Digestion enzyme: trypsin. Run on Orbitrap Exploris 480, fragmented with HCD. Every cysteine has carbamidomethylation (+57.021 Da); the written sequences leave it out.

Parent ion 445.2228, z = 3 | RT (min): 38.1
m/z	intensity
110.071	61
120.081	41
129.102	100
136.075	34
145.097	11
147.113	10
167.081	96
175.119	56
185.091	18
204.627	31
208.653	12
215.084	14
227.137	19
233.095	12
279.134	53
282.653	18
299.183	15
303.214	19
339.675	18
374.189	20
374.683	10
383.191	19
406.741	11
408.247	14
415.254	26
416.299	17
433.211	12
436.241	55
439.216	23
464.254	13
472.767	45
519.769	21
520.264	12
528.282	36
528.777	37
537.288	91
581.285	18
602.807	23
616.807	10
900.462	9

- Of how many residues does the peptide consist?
  Its length is 10 residues.

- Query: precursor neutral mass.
  M = (m/z − 1.00728) × 3 = 1332.647 Da.

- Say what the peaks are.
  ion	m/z
y1	175.119
y3^2	208.653
a2	233.095
y2	303.214
y6-17^2	406.741
y6^2	415.254
y3	416.299
parent-18^3	439.216
y7-17^2	464.254
y7^2	472.767
y8-18^2	528.282
y8-17^2	528.777
y8^2	537.288
y9^2	602.807

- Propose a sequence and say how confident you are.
  #1 EMEDRQELKR (high, 99%)